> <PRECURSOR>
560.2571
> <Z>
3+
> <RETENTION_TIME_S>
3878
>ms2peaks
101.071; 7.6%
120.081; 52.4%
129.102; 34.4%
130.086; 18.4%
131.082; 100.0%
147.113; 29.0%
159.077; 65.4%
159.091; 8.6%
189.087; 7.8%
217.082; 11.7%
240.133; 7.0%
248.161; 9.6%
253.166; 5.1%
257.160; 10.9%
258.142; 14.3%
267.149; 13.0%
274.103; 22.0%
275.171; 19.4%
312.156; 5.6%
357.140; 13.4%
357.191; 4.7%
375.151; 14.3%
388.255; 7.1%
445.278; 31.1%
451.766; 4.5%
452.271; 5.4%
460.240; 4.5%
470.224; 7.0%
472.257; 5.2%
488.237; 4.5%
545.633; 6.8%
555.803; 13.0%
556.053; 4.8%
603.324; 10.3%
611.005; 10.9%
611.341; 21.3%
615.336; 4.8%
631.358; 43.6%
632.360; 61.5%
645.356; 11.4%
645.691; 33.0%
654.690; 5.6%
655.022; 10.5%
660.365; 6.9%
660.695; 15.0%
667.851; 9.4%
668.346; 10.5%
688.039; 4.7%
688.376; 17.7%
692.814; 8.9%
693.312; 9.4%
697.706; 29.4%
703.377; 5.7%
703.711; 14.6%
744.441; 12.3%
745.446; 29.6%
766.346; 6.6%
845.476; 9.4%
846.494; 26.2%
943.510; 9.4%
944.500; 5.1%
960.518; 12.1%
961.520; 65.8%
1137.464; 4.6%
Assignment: FFETRMNDAFGDTK
Posterior probability: 0.90
Competing matches: none
Modified residues: none
Chemical formula: C74H107N19O24S
Theoretical neutral mass: 1677.7457 Da
Intensity explained: 17%
Protein's organism: Mus musculus
Neutral mass: 1677.749 Da
Order taken from the database: E3-D12
Assignments: 147.113 is y1, 248.161 is y2, 692.814 is y12++, 766.346 is y13++, 129.102 is y1-H2O, 130.086 is y1-NH3, 267.149 is a2, 120.081 is imm F, 693.312 is y12++ isotope
Likely interfering peptide: SADTLWGIQK/2 at m/z 559.80, with 159.077 is b2, 274.103 is b3, 275.171 is y2, 375.151 is b4, 388.255 is y3, 445.278 is y4, 488.237 is b5, 631.358 is y5, 744.441 is y6, 960.518 is y8

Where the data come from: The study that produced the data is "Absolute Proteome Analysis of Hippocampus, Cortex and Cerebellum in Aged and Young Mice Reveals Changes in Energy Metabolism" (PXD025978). The sample originates from Mus musculus. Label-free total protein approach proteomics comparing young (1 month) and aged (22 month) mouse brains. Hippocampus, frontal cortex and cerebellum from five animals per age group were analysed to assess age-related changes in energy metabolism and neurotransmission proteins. Experimental condition: strain: C57BL/10J; extract: SDS lysate, MED FASP LysC and trypsin digest. Protein cleavage by trypsin. Acquisition details: instrument Q Exactive HF, fragmentation HCD.